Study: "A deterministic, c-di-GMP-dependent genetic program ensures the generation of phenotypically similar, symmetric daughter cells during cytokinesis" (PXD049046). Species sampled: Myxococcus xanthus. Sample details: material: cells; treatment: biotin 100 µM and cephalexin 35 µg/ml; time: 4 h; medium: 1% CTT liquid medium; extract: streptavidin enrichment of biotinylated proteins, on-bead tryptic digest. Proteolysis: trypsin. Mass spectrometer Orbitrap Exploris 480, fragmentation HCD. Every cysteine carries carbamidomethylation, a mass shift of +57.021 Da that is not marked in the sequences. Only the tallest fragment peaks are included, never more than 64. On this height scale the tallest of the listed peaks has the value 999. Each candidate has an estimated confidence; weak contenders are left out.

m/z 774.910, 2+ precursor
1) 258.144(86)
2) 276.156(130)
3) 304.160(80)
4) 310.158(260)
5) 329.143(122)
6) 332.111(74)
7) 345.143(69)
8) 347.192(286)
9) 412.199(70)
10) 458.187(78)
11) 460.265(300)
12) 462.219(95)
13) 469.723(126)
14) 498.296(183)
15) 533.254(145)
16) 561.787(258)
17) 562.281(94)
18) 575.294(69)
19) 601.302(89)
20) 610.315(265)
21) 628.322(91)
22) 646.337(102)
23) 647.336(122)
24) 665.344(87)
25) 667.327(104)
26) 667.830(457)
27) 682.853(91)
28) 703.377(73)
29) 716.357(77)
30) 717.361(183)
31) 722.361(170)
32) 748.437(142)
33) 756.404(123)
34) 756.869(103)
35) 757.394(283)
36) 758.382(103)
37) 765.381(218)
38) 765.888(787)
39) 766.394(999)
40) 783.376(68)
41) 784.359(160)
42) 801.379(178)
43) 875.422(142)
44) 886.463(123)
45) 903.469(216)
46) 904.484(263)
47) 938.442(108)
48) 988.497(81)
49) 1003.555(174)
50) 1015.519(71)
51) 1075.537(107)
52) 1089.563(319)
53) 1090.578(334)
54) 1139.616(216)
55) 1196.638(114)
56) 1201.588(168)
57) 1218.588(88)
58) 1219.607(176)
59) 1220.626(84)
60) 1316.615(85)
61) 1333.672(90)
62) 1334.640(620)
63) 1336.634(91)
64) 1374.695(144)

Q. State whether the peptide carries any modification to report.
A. No, nothing to report.

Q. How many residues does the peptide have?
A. 13 amino acid residues.

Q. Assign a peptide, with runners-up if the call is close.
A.
1. ALLEAIHPEDRER: secure, 99%

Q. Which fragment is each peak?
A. y(2) at 304.160 | y(3) at 460.265 | y(4) at 575.294 | y(6) at 801.379 | y(7) at 938.442 | y(7)(2+) at 469.723 | y(9)(2+) at 561.787 | y(11)(2+) at 682.853 | b(5) at 498.296 | b(7) at 748.437 | b(10) at 1089.563 | b(12) at 1374.695 | y(6)-18 at 783.376 | y(6)-17 at 784.359 | precursor-17(2+) at 766.394
Likely interfering peptide: NVDESVKELADAEK (2+), giving y(2) at 276.156 | b(3) at 329.143 | y(3) at 347.192 | b(4) at 458.187 | y(4) at 462.219 | y(5) at 533.254